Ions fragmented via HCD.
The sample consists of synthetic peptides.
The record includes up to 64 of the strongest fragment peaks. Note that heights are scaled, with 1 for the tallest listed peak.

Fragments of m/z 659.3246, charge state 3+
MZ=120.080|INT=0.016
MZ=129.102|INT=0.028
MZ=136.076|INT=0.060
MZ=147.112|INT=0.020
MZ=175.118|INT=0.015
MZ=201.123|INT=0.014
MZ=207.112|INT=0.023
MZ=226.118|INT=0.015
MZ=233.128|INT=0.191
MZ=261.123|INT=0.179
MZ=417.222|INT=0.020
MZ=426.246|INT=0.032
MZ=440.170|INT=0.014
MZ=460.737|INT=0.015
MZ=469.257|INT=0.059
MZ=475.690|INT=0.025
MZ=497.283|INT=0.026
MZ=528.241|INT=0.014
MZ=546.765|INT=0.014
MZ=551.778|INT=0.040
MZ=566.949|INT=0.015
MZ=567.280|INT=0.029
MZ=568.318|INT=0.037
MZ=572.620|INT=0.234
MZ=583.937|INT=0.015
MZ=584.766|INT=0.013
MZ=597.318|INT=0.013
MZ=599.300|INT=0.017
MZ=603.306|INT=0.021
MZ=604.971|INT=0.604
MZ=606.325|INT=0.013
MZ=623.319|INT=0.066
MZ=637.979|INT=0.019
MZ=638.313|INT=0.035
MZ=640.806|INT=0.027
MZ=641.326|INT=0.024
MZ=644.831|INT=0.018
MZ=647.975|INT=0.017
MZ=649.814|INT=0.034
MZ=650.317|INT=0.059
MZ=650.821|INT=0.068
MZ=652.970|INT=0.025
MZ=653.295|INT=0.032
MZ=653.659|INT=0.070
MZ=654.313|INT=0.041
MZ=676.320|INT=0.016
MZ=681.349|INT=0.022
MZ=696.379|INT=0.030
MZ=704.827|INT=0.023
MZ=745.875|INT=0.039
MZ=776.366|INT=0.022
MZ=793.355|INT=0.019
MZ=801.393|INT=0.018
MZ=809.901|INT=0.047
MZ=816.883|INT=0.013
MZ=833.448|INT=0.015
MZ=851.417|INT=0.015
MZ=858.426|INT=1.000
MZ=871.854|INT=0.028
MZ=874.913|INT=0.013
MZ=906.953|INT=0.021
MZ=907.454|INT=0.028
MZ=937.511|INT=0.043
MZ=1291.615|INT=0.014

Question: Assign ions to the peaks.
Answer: 136.076 is imm. Y, 175.118 is y1, 201.123 is LS internal, 226.118 is PQ internal, 233.128 is a2, 261.123 is b2, 417.222 is y8++, 426.246 is y4, 460.737 is y9++, 497.283 is y5, 568.318 is y6, 572.620 is y16+++, 604.971 is y17+++, 681.349 is y13++, 696.379 is y7, 704.827 is b12++, 745.875 is y14++, 801.393 is y15-NH3++, 809.901 is y15++, 858.426 is y16++, 906.953 is y17++, 907.454 is y17++ M+1

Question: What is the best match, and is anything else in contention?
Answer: YPPQEAEQLSHQAAPGPR
Certainty: 0.99